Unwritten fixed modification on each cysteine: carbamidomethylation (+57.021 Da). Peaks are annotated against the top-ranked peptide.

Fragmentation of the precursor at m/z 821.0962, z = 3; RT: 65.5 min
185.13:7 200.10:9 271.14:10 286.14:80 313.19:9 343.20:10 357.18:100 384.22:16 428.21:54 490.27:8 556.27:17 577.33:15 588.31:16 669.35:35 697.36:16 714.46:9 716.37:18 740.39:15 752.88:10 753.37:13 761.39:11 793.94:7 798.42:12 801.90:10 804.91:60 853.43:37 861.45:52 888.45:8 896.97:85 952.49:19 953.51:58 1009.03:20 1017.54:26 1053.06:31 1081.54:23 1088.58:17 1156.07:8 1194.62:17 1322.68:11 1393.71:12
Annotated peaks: 588.31: y5, 716.37: y6, 853.43: y7, 952.49: y8, 1081.54: y9, 1194.62: y10, 1322.68: y11, 1393.71: y12, 697.36: y12++, 761.39: y13++, 804.91: y14++, 861.45: y15++, 896.97: y16++, 953.51: y17++, 1017.54: y18++, 1053.06: y19++, 1088.58: y20++, 286.14: b2, 357.18: b3, 428.21: b4, 556.27: b5, 669.35: b6, 740.39: b7, 752.88: y13-NH3++, 888.45: y16-NH3++, 1009.03: y18-NH3++, 185.13: int. LA, 200.10: int. AQ, 271.14: int. AAQ, 313.19: int. AQL, 384.22: int. LAAQ
Likeliest peptide: [+43.0058]-ELAAQLALSQAQLEVHQGEVQR
Match confidence: 99%
PTMs: carbamylation on the N-terminus | Monoisotopic mass: 2460.2721 Da | Mass error: -2.2 ppm | Intensity explained: 91% | Bond coverage: 16 of 21 | Protein: FYVE and coiled-coil domain-containing protein 1 (FYCO1, Q9BQS8) | Protein's organism: Homo sapiens

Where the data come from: Sample source (organism): Homo sapiens. Experimental condition: strain: BT-474; material: cultured breast cancer cells; extract: full proteome, hydrophilic strong anion exchange fractionation; fraction: 11. The sample was digested using trypsin. Note that fragmentation was by HCD.